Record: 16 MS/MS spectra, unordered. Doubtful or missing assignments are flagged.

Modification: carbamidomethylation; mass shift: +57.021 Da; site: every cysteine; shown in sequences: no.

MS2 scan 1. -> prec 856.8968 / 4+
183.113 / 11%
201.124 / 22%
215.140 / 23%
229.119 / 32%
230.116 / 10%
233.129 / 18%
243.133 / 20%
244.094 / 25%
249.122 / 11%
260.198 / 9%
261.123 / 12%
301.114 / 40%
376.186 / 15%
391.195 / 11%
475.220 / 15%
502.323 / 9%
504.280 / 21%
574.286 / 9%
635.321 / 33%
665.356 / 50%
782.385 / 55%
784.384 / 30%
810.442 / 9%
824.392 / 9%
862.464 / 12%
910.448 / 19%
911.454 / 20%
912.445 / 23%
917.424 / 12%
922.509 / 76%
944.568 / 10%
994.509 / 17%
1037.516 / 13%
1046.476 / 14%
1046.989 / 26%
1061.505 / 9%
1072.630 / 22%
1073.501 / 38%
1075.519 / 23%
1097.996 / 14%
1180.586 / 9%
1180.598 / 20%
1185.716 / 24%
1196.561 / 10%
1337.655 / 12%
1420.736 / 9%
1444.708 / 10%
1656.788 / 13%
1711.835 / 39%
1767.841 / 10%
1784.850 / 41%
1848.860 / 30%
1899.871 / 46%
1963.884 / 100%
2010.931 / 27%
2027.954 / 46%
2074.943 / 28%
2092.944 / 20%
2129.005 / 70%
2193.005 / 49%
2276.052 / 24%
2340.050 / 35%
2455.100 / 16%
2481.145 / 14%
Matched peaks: 922.509: y8, 1337.655: y11 +YHD, 1061.505: y17^2+, 244.094: b2 +DQ, 301.114: b3 +G, 1046.476: b27^3+
ID: DQGAPYVDVVCVNSYFSWYHDPGHTELIR
Reliability: tentative, 60%
Could also be: anything else (tentative, 40%)

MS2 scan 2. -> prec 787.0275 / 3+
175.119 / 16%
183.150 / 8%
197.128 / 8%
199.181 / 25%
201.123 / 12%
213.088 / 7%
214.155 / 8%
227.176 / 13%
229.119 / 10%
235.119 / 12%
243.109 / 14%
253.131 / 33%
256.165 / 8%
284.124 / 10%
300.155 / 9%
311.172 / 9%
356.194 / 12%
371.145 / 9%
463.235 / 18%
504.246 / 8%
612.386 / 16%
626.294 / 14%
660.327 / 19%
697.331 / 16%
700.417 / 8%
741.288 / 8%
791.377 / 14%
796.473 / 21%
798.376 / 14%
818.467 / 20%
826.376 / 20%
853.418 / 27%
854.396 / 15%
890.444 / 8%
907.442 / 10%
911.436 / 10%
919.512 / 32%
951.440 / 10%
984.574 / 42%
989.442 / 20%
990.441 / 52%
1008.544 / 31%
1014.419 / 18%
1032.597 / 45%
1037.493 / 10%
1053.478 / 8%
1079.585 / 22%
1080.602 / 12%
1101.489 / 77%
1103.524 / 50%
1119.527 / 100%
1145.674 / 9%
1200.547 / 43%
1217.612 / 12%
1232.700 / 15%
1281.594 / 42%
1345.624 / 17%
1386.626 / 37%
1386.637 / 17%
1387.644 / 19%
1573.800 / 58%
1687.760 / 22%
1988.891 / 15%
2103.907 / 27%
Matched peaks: 175.119: y1 +R, 798.376: y6, 1101.489: y9 +STD, 1200.547: y10 +V, 1386.626: y11 +W, 1687.760: y14 +DSV, 1988.891: y17 +SDV, 2103.907: y18 +D, 256.165: b3 +AAL, 1345.624: b13, 300.155: ALD internal
ID: AALDSDVDSVWVSTDHDEIER
Reliability: firm, 99%
Could also be: none in contention
Precursor mass error: -0.2 ppm
Bonds covered: 9 of 20
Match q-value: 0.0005
Residues the ladder does not order: A1-L3, S5-V7, D8-V10, T14-D15, H16-E20

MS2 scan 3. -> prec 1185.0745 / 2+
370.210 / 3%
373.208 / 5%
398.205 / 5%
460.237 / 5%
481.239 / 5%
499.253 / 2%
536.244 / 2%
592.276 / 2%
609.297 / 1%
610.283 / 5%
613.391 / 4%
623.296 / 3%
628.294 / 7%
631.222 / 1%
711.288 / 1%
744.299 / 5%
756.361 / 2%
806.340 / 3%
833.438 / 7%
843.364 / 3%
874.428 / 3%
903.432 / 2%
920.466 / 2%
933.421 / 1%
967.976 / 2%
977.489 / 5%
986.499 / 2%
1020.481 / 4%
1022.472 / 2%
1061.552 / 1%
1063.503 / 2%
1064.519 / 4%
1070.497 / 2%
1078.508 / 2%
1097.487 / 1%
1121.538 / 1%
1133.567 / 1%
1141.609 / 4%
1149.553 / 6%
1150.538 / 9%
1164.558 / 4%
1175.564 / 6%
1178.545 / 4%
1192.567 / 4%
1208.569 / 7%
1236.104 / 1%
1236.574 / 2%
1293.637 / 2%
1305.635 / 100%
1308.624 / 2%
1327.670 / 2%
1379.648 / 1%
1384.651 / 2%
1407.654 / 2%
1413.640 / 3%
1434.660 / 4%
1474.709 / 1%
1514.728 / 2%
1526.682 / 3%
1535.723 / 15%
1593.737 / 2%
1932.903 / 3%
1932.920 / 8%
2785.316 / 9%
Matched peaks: none made
ID: no confident match

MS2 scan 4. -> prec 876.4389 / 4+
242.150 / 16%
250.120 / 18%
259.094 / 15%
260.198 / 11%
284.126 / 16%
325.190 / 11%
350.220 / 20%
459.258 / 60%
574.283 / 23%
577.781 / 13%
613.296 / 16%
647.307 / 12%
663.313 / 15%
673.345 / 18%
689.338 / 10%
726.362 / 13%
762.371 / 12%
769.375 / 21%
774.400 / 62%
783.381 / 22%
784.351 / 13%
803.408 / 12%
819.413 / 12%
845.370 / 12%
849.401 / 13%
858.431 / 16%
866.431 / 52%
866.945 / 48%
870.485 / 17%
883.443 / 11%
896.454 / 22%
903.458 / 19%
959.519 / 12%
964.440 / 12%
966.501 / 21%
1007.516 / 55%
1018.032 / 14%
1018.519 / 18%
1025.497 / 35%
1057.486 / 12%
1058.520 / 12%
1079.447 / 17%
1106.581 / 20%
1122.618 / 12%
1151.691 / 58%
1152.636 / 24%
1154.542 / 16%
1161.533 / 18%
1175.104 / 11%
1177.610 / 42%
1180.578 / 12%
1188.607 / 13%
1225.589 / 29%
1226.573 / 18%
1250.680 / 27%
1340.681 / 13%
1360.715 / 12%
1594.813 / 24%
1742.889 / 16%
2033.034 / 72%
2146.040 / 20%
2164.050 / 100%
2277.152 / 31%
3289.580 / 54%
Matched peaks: 459.258: y5, 574.283: y6 +D, 673.345: y7 +V, 774.400: y8 +T, 1175.104: y22^2+, 350.220: b3 +VIH, 726.362: b6 +DNF, 783.381: b7 +G, 896.454: b8 +I, 1025.497: b9 +E, 1154.542: b10 +E, 577.781: b10^2+, 1225.589: b11 +A, 613.296: b11^2+
ID: VIHDNFGIEEALM[+15.9949]TTVHAYTATQK[+42.0106]TVDGPSAK
Reliability: good, 85%
Could also be: anything else (speculative, 15%)
Precursor mass error: +5.1 ppm
Bonds covered: 11 of 31
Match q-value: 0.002
Residues the ladder does not order: V1-H3, D4-F6, L12-K24, G28-K32

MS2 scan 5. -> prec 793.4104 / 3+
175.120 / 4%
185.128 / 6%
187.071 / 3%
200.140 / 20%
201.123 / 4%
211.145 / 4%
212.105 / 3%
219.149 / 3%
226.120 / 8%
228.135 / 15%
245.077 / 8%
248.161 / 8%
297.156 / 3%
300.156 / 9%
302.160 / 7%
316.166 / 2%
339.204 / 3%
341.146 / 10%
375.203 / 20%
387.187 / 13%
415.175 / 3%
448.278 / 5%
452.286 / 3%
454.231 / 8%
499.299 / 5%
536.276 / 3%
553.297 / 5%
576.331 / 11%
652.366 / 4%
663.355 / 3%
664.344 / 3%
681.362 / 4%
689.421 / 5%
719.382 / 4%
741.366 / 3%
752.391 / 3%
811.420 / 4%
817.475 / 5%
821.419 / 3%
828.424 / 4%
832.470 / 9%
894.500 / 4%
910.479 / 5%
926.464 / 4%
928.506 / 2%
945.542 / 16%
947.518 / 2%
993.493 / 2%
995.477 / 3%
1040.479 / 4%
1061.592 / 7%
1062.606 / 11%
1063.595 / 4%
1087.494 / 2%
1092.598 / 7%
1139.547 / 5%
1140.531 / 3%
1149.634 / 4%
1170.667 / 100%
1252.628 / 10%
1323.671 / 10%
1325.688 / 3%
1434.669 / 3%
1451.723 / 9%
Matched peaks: none made
ID: not identified

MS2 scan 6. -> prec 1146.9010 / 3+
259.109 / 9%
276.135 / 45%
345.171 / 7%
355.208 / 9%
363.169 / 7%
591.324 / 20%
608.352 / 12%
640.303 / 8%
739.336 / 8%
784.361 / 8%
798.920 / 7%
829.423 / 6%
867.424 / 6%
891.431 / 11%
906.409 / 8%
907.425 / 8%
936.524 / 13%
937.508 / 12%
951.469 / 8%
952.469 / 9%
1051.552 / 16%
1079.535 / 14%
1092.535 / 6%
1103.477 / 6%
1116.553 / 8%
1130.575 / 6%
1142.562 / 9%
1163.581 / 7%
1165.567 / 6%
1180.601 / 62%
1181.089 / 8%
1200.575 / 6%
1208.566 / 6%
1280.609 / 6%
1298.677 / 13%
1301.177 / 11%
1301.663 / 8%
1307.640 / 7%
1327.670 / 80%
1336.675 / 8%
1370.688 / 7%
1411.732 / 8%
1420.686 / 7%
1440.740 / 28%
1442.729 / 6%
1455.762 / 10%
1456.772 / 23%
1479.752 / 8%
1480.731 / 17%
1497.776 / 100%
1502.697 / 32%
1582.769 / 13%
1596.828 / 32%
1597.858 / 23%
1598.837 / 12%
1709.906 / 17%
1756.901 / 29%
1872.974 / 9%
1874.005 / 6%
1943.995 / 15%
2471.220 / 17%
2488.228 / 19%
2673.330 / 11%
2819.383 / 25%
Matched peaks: none made
ID: none found

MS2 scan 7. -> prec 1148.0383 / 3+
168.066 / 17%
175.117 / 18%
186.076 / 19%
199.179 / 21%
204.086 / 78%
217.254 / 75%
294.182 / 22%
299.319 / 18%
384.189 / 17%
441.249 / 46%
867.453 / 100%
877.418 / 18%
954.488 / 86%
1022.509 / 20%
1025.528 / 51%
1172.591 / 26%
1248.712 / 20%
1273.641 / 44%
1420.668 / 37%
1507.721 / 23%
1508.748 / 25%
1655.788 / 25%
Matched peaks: none made
ID: unassigned

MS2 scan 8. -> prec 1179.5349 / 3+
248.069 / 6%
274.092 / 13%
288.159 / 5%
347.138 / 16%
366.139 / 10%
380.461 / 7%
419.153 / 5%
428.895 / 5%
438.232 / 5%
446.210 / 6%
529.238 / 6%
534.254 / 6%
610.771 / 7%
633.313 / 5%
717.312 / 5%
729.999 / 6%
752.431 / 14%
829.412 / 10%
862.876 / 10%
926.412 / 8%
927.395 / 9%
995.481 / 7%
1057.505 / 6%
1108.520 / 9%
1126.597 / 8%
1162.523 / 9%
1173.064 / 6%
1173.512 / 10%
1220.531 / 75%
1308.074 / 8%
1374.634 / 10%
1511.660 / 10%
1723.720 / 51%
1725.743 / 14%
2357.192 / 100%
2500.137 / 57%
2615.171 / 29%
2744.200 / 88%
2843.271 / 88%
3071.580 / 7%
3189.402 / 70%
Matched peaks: none made
ID: unassigned

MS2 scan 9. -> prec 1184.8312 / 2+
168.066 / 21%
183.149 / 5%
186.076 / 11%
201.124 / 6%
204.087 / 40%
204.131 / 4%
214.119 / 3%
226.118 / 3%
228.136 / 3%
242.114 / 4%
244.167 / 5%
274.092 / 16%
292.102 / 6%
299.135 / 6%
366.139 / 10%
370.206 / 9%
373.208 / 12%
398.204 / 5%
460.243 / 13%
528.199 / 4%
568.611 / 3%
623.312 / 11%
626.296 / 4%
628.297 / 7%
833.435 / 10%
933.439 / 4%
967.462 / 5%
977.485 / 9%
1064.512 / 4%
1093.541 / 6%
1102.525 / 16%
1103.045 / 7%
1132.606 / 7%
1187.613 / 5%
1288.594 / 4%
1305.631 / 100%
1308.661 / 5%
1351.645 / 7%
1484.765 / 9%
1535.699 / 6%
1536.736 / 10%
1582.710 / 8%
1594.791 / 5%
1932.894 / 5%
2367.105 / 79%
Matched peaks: none made
ID: no reliable match

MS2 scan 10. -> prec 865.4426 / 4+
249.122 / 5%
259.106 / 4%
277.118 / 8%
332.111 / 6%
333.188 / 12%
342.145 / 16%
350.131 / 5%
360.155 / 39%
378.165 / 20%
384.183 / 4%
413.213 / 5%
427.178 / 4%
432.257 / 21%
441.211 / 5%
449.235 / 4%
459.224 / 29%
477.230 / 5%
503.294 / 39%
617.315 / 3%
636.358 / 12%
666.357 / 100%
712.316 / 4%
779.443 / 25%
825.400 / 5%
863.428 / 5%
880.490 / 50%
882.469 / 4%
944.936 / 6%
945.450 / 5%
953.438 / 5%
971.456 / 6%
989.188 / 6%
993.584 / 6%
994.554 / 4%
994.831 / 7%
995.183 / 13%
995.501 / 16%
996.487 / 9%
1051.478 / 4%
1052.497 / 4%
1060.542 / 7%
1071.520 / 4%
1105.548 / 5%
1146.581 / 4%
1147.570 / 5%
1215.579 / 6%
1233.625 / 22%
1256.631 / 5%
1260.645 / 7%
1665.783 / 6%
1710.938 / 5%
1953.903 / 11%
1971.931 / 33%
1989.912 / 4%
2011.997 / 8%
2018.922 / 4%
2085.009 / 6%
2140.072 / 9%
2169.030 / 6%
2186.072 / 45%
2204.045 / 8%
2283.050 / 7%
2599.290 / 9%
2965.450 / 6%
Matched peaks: 333.188: y3 +TGR, 432.257: y4 +V, 503.294: y5 +A, 666.357: y6 +Y, 779.443: y7 +L, 880.490: y8 +T, 993.584: y9 +I, 2140.072: y19, 1256.631: y23^2+, 2599.290: y24 +S, 994.831: y28^3+, 277.118: b2 +EF, 378.165: b3 +T, 477.230: b4 +V, 2965.450: y28-NH3, 259.106: b2-H2O, 360.155: b3-H2O, 459.224: b4-H2O, 249.122: a2, 332.111: DTD internal
ID: EFTVPGTQSSATIQGLRPDTDYTITLYAVTGR
Reliability: good, 90%
Could also be: none in contention
Precursor mass error: +1.4 ppm
Bonds covered: 13 of 31
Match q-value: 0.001
Residues the ladder does not order: E1-F2, P5-Q8, S10-I13, Q14-T23, T30-R32

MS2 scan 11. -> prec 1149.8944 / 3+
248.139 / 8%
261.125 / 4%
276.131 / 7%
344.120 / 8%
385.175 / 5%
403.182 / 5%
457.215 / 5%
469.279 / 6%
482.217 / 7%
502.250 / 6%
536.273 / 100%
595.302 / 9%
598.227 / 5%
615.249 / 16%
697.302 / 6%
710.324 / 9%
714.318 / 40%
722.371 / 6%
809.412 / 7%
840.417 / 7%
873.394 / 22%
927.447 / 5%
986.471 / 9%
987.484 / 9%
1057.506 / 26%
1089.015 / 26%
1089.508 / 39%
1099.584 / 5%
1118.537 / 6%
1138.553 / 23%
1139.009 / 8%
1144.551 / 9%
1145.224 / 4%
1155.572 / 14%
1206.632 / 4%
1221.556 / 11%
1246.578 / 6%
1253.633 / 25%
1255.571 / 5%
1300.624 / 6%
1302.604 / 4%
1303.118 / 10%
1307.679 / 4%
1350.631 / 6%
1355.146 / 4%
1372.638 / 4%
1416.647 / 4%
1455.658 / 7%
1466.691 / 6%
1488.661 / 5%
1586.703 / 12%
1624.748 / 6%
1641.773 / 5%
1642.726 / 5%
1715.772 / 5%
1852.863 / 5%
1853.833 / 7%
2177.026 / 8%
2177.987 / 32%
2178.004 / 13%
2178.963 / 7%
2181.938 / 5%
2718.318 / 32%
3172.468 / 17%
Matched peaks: 536.273: y4, 722.371: y6 +SV, 809.412: y7 +S, 1372.638: y12, 1586.703: y14 +VD, 1715.772: y15 +E, 2177.026: y19, 1089.015: y19^2+, 1138.553: y20^2+ +V, 1302.604: y23^2+ +TNL, 276.131: b2 +QF, 3172.468: b29, 1350.631: y24-NH3^2+, 615.249: b6-NH3, 714.318: b7-NH3, 1155.572: b11-NH3, 1355.146: b25-NH3^2+, 248.139: a2, 261.125: PY internal, 1089.508: y19^2+ 13C
ID: QFGANNVLTNLVPNLHEVDTDEAFSSVPYEK
Reliability: good, 90%
Could also be: none in contention
Precursor mass error: -0.5 ppm
Bonds covered: 11 of 30
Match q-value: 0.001
Residues the ladder does not order: Q1-F2, G3-L8, T9-L11, P13-H16, V18-D19, T20-F24, S26-V27, P28-Y29, E30-K31

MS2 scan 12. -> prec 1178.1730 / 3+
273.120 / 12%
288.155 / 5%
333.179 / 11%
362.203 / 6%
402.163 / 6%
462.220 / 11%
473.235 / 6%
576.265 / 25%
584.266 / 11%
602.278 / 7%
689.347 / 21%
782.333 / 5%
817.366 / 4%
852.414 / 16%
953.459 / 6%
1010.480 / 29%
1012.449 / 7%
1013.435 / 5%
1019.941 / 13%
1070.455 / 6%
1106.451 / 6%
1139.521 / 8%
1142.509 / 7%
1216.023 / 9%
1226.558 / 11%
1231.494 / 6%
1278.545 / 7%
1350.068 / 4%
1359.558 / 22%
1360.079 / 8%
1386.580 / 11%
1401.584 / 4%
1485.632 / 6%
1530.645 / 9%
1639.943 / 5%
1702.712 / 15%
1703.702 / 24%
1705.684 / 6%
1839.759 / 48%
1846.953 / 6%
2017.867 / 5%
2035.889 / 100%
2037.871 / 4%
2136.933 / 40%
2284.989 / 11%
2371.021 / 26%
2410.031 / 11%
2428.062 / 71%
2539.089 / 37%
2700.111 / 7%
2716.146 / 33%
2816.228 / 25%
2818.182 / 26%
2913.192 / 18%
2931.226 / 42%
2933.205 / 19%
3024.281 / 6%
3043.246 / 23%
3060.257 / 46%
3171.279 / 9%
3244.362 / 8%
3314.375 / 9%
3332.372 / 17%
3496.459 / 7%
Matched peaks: 333.179: y3 +EGK, 462.220: y4 +E, 576.265: y5 +N, 689.347: y6 +L, 852.414: y7 +Y, 953.459: y8 +T, 1010.480: y9 +G, 1139.521: y10 +E, 1226.558: y11 +S, 1386.580: y12 +C, 1485.632: y13 +V, 1702.712: y15 +GC, 1839.759: y16 +H, 2035.889: y18 +PV, 2136.933: y19 +T, 1142.509: y20^2+ +F, 2371.021: y21 +S, 2428.062: y22 +G, 1278.545: y23^2+ +Q, 2716.146: y24 +C, 2931.226: y26 +NT, 3060.257: y27 +E, 1530.645: y27^2+, 3332.372: y30 +SGQ, 288.155: b3 +SLS, 473.235: b5 +GQ, 602.278: b6 +E, 817.366: b8 +NT, 2017.867: y18-H2O, 2410.031: y22-H2O, 2539.089: y23-NH3, 1350.068: y24-NH3^2+, 2913.192: y26-H2O, 3043.246: y27-NH3, 3171.279: y28-NH3, 3314.375: y30-H2O, 584.266: b6-H2O, 1231.494: b12-H2O, 273.120: SGQ internal, 402.163: SGQE internal, 1703.702: y15 13C
ID: SLSGQENTCQGSFTPVHGCVCSEGTYLNEEGK
Reliability: firm, 99%
Could also be: none in contention
Precursor mass error: -0.1 ppm
Bonds covered: 24 of 31
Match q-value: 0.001
Residues the ladder does not order: S1-L2, G4-Q5, N7-T8, P15-V16, G18-C19, E30-K32

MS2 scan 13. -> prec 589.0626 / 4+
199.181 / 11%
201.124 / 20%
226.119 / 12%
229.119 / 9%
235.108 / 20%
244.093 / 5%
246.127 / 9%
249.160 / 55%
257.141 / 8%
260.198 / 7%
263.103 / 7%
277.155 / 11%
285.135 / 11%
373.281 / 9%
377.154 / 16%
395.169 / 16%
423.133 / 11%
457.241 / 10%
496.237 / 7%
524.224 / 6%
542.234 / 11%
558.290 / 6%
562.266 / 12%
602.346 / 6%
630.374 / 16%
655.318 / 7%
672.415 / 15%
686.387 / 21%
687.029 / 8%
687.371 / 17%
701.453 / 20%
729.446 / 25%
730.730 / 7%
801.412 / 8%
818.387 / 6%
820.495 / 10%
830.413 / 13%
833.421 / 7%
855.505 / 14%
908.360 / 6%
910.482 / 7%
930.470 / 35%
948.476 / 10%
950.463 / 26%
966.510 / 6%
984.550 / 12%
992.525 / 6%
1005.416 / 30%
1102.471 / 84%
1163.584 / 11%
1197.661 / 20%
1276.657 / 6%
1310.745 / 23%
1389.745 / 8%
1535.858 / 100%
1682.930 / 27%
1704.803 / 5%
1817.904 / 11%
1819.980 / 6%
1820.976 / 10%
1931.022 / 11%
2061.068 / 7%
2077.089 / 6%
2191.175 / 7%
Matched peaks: 260.198: y2 +LK, 373.281: y3 +I, 855.505: y7, 984.550: y8 +E, 1197.661: y10 +NV, 1310.745: y11 +L, 1535.858: y13 +PQ, 1682.930: y14 +F, 1819.980: y15 +H, 2077.089: y17 +EQ, 730.730: y18^3+ +L, 277.155: b2 +YL, 818.387: b6, 1931.022: y16-NH3, 249.160: a2, 395.169: EQH internal, 542.234: EQHF internal, 1820.976: y15 13C
ID: YLEQHFPQLNVENRPDILK
Reliability: firm, 99%
Could also be: none in contention
Precursor mass error: -0.6 ppm
Bonds covered: 11 of 18
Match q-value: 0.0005
Residues the ladder does not order: E3-Q4, P7-Q8, N10-V11, N13-D16, L18-K19

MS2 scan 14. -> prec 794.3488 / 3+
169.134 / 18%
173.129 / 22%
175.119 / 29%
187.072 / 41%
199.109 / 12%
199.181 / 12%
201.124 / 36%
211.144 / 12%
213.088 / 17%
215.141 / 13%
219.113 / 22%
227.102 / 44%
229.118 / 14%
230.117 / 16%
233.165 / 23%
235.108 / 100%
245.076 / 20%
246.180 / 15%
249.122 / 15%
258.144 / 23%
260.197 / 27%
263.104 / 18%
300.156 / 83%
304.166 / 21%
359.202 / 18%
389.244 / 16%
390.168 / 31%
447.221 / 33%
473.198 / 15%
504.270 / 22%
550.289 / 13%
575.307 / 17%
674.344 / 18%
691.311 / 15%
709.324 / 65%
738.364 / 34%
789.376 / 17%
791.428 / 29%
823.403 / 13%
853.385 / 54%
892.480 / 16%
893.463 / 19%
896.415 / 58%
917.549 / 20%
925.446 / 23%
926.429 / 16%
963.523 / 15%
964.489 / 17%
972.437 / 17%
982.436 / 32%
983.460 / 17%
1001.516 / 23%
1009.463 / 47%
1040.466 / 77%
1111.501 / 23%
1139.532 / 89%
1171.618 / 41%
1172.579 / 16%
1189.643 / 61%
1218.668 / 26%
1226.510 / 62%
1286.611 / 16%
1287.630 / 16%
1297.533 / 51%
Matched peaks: 260.197: y2 +LK, 389.244: y3 +E, 504.270: y4 +D, 575.307: y5 +A, 738.364: y6 +Y, 853.385: y7 +D, 982.436: y8 +E, 1226.510: y10 +DE, 1297.533: y11 +A, 263.104: b2 +DF, 235.108: a2, 300.156: IAD internal, 390.168: PEY internal, 709.324: PEYTFA internal
ID: DFPEYTFAIADEEDYADELK
Reliability: firm, 99%
Could also be: none in contention
Precursor mass error: -1.0 ppm
Bonds covered: 10 of 19
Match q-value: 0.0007
Residues the ladder does not order: D1-F2, P3-I9, D11-E12, L19-K20

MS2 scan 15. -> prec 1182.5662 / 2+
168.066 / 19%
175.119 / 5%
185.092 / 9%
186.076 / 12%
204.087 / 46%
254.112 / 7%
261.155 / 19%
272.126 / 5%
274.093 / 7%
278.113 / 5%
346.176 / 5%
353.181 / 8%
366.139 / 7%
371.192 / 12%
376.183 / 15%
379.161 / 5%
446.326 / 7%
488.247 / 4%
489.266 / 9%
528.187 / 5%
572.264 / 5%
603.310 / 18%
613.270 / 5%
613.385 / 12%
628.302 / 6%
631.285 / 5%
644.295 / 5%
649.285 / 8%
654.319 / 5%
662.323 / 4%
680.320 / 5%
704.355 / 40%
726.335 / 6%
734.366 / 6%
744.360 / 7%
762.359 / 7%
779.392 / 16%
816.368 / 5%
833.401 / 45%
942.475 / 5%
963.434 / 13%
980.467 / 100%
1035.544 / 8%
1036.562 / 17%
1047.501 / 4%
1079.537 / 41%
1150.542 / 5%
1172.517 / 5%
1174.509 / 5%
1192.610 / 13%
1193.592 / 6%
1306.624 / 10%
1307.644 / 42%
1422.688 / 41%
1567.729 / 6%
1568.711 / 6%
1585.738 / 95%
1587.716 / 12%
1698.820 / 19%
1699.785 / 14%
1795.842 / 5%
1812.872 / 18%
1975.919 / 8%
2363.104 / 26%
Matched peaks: 261.155: y2 +NK, 376.183: y3 +D, 489.266: y4 +L, 603.310: y5 +N, 704.355: y6 +T, 833.401: y7 +E, 980.467: y8 +F, 1079.537: y9 +V, 1192.610: y10 +L, 1307.644: y11 +D, 654.319: y11^2+, 1422.688: y12 +D, 1585.738: y13 +Y, 1698.820: y14 +L, 1812.872: y15 +N, 1975.919: y16 +Y, 779.392: b7, 1172.517: b10 +YDD, 816.368: y7-NH3, 963.434: y8-NH3, 1567.729: y13-H2O, 1568.711: y13-NH3, 1795.842: y15-NH3, 371.192: b4-H2O, 649.285: b6-NH3, 762.359: b7-NH3, 278.113: YN internal, 379.161: TYN internal
ID: VSTTYNLYDDLVFETNLDNK
Reliability: firm, 99%
Could also be: none in contention
Precursor mass error: +0.4 ppm
Bonds covered: 15 of 19
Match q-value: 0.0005
Residues the ladder does not order: V1-T4, N19-K20

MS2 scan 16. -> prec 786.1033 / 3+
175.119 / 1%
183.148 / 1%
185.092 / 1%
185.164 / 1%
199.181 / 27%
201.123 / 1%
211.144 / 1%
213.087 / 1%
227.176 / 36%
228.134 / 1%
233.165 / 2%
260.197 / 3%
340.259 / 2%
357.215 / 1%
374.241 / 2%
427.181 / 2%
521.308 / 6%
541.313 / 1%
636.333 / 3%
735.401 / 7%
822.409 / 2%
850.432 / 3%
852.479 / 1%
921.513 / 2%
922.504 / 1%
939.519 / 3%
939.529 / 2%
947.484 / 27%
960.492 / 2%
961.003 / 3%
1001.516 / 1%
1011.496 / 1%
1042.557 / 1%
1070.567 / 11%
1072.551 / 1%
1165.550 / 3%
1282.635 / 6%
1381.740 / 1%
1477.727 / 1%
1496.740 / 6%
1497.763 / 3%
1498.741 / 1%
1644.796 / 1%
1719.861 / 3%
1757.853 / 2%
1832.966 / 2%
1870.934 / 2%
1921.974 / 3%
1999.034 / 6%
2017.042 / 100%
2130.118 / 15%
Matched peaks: 260.197: y2 +LK, 374.241: y3 +N, 521.308: y4 +F, 636.333: y5 +D, 735.401: y6 +V, 850.432: y7 +D, 947.484: y8 +P, 1165.550: y10 +SM, 1719.861: y15, 1832.966: y16 +L, 960.492: y17^2+ +S, 2017.042: y18 +P, 2130.118: y19 +I, 227.176: b2 +LI, 340.259: b3 +I, 357.215: y3-NH3, 1999.034: y18-H2O, 852.479: b16-NH3^2+, 199.181: a2, 183.148: IP-CO internal, 185.092: PS internal, 201.123: SL internal, 211.144: IP internal, 213.087: PD internal, 228.134: NL internal, 427.181: PDVD internal, 541.313: PSLSR internal, 961.003: y17^2+ 13C
ID: LIIPSLSRPTISMPDVDFNLK
Reliability: firm, 99%
Could also be: none in contention
Precursor mass error: +0.4 ppm
Bonds covered: 13 of 20
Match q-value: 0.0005
Residues the ladder does not order: S7-I11, S12-M13, L20-K21

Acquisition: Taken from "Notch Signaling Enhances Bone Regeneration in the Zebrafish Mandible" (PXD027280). Species sampled: Danio rerio. The study asks how Notch signaling affects bone regeneration after mandibular injury in zebrafish, using pharmacological Notch inhibition and conditional transgenic Notch stimulation. Proteomics of the regenerating mandible tissue was used to examine how Notch shapes the metabolic landscape of the callus. Protease: trypsin. Instrument of acquisition: Q Exactive HF. Multiply charged fragments may be listed at their singly charged m/z, since the data were charge-deconvoluted.